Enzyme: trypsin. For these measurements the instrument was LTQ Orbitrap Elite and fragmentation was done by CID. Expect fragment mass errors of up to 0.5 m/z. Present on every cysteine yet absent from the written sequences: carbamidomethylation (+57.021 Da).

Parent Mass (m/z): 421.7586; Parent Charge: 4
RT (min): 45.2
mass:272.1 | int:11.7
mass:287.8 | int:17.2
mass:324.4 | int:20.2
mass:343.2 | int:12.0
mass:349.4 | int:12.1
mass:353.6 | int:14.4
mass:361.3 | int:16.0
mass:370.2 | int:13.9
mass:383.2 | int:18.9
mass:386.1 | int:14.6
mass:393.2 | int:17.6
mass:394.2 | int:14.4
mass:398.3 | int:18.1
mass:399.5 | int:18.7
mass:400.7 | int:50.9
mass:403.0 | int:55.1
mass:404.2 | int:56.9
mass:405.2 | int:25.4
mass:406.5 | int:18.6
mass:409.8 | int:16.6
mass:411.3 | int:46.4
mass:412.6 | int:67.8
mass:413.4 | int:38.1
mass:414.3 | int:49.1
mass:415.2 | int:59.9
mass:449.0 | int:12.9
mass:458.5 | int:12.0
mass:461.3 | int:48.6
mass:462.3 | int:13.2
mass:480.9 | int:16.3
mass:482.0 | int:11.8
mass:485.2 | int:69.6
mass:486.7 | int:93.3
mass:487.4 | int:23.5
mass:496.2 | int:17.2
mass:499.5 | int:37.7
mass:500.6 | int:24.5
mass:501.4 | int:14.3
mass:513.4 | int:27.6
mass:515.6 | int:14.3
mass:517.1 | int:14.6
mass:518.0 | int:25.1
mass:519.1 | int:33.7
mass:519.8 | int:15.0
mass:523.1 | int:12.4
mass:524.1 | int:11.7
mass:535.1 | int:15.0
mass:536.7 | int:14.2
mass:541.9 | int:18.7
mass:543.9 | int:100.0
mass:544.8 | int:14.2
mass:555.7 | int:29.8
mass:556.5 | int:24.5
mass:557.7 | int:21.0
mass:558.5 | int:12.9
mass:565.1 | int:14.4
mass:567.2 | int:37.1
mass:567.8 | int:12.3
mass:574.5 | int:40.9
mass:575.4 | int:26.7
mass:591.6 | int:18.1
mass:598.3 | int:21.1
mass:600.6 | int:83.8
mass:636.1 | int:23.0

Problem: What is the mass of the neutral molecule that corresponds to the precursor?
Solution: (m/z − 1.00728) × 4 = 1683.005 Da.

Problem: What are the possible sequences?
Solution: RVSAALDKVGLLDKAK (99%)

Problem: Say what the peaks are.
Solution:
y4 461.3
y5 +L 574.5
y9^2 486.7
y10^2 +D 543.9
y11^2 +L 600.6
y11^3 400.7
y12^2 +A 636.1
b3 +RVS 343.2
b4 +A 414.3
b5 +A 485.2
b6 +L 598.3
b10^2 499.5
y4 M+1 462.3

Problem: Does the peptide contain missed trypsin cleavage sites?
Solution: Missed sites: 3, after R1, K8 and K14.

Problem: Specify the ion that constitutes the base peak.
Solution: You are looking at y10^2 at m/z 543.9, which corresponds to the last 10 residues (DKVGLLDKAK), charge 2+.

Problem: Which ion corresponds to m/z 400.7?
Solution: The signal at m/z 400.7 is annotated y11^3: the last 11 residues (LDKVGLLDKAK), charge 3+.